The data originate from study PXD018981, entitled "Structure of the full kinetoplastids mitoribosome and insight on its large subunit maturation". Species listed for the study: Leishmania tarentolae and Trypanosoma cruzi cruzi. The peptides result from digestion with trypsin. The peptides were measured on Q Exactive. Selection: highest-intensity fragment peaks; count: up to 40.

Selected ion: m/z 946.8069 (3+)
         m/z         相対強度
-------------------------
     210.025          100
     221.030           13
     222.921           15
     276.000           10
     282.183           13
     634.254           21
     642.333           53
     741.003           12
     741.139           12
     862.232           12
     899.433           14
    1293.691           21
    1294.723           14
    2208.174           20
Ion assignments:
mz,ion
642.33,y5
899.43,y7
1293.69,y11
634.25,b5
282.18,internal PAL
Ranking:
- (-17.03)-QMYEVQILKDADGAPALLQEPPSWR [low, 60%]
- something else [low, 40%]